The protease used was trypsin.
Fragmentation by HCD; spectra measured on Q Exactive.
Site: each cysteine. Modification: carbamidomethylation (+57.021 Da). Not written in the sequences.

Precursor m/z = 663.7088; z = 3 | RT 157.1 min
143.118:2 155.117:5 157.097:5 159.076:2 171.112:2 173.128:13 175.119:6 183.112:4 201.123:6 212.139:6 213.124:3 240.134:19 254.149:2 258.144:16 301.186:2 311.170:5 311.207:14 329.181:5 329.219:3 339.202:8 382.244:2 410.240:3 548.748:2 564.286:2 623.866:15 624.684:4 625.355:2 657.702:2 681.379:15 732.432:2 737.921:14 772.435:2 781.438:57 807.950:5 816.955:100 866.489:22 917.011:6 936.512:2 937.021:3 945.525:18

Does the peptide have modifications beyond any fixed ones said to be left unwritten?
No reportable modification.

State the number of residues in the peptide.
Its length is 19 residues.

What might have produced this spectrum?
VGTVASIDTSGIRYPVVVR (0.99)

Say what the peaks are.
816.955 -> y15^2, 781.438 -> y14^2, 866.489 -> y16^2, 240.134 -> b3-H2O, 945.525 -> y18^2, 258.144 -> b3, 623.866 -> y11^2, 681.379 -> y12^2, 737.921 -> y13^2, 173.128 -> internal TV-CO, 339.202 -> b4-H2O, 175.119 -> y1, 917.011 -> y17^2, 201.123 -> internal TV, 329.181 -> internal GTVA, 157.097 -> b2, 807.950 -> y15-H2O^2, 183.112 -> internal TV-H2O, 410.240 -> b5-H2O, 937.021 -> y18-H2O^2 iso1, 143.118 -> internal VA-CO, 772.435 -> y14-H2O^2, 159.076 -> internal GT, 936.512 -> y18-H2O^2, 657.702 -> precursor-H2O^3, 732.432 -> y6, 171.112 -> internal VA

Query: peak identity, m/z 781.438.
The identity of the m/z 781.438 peak is y14^2: the last 14 residues (SIDTSGIRYPVVVR), charge 2+.